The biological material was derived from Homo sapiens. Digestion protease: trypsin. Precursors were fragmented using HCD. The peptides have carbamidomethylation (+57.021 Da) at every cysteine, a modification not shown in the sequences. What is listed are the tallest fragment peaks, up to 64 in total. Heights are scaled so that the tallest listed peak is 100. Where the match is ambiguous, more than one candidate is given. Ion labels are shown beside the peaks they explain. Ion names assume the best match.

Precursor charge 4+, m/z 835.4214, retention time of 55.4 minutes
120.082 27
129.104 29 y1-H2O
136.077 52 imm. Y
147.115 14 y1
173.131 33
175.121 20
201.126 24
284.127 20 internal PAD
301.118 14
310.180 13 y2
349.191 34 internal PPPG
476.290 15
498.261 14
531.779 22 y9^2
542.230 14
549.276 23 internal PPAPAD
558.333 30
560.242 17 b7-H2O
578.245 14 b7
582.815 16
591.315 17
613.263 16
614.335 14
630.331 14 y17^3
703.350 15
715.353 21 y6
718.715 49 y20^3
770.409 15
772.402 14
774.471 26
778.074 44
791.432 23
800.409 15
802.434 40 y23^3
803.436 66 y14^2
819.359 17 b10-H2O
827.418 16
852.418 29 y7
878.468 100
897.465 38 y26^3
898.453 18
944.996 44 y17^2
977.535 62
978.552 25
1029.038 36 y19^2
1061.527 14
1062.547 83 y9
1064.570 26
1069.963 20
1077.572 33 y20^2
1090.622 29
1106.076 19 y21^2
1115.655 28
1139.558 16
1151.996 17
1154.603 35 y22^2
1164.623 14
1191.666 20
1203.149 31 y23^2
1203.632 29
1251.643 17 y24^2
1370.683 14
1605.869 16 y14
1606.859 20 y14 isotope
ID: SSSSSAAASTPPPGPPAPADPLGYLPLHGGYQYK
Estimated probability: 0.90
PTMs: none
Chemical formula: C151H224N38O48
Calculated monoisotopic mass: 3337.6255 Da
Mass error: +9.3 ppm
Intensity explained: 50%
Cleavages seen: 15 of 33
Protein: Putative RNA-binding protein 15B (RBM15B, Q8NDT2)
Protein positions: 229-262